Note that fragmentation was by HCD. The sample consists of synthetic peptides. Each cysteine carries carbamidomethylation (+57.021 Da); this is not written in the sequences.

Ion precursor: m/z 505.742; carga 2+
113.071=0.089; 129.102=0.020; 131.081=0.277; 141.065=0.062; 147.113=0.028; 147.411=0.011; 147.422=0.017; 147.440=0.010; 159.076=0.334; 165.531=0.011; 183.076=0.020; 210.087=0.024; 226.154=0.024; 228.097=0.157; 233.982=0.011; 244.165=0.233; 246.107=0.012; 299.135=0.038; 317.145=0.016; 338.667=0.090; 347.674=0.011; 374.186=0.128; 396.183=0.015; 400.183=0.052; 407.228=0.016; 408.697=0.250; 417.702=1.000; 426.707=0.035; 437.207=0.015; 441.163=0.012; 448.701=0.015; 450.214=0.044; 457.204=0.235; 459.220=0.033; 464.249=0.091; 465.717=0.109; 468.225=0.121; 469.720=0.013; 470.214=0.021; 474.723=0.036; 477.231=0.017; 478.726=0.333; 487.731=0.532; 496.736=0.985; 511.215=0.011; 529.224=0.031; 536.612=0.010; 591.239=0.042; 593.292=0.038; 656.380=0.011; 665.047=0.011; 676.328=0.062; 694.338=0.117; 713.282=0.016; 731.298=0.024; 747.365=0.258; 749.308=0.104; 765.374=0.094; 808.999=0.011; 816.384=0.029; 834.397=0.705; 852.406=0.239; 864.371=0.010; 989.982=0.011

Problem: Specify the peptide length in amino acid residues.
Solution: 10 amino acid residues.

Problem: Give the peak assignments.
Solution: 147.113 y1 +K, 244.165 y2 +P, 407.228 y3 +Y, 464.249 y4 +G, 593.292 y5 +E, 694.338 y6 +T, 347.674 y6^2, 765.374 y7 +A, 852.406 y8 +S, 426.707 y8^2, 477.231 y9^2 +T, 159.076 b2 +GT, 246.107 b3 +S, 317.145 b4 +A, 864.371 b9, 129.102 y1-H2O, 226.154 y2-H2O, 676.328 y6-H2O, 338.667 y6-H2O^2, 747.365 y7-H2O, 374.186 y7-H2O^2, 834.397 y8-H2O, 417.702 y8-H2O^2, 468.225 y9-H2O^2, 141.065 b2-H2O, 228.097 b3-H2O, 299.135 b4-H2O, 400.183 b5-H2O, 529.224 b6-H2O, 749.308 b8-H2O, 131.081 a2, 496.736 precursor-H2O^2

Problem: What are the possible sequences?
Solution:
1) GTSATEGYPK (very strong)

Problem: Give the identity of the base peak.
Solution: m/z 417.702 = y8-H2O^2; the last 8 residues (SATEGYPK), charge 2+ after loss of water.

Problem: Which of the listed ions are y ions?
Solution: y1, y2, y3, y4, y5, y6, y7, y8 and y9.

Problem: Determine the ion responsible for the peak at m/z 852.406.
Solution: The ion at m/z 852.406 is y8, corresponding to the last 8 residues (SATEGYPK), charge 1+.